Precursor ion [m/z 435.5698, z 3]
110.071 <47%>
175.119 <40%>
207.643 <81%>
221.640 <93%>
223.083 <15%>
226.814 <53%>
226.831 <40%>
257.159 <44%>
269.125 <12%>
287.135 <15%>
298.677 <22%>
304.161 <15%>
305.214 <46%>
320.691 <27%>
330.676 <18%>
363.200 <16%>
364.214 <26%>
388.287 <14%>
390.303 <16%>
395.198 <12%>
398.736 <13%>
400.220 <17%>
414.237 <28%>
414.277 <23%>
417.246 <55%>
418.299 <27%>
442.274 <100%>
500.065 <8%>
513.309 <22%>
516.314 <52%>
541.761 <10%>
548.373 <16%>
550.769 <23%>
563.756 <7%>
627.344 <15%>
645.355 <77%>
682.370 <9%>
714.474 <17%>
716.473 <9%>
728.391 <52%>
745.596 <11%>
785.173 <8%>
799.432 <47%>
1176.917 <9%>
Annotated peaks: y1 +R = 175.119, y2 +E = 304.161, y3 +L = 417.246, y4 +V = 516.314, y5 +E = 645.355, b1 +[TMTpro]-H = 442.274, b1^2 = 221.640, b2 +A = 513.309, b2^2 = 257.159, b3^2 +M[Oxidation] = 330.676, b4^2 +E = 395.198, y2-NH3 = 287.135, y3-NH3 = 400.220, y5-H2O = 627.344, y6-CH4SO = 728.391, y7-CH4SO = 799.432, a1 = 414.277, p-CH4SO^3 = 414.237, H immonium = 110.071, cleaved tag = 305.214
Top hit: [TMTpro]-HAM[Oxidation]EVLER (99%)
Theoretical neutral mass: 1303.6879 Da
Error: -0.3 ppm
Matched intensity: 63%
Source protein: Mannose-1-phosphate guanyltransferase (Bd1685, Q6MME9)
Position in protein: 17-24
Species: Bdellovibrio bacteriovorus
Measured neutral mass: 1303.688 Da
Stretches of unproven order: none

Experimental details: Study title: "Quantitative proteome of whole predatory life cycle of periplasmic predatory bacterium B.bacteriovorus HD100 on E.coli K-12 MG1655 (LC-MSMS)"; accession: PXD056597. The biological source of the sample is Bdellovibrio bacteriovorus HD100. Conditions of this sample: strain: HD100 and K-12 MG1655; material: cell pellet; genotype: wild type; medium: Ca/HEPES buffer. Digest: trypsin. Instrument for these spectra: Orbitrap Fusion Lumos.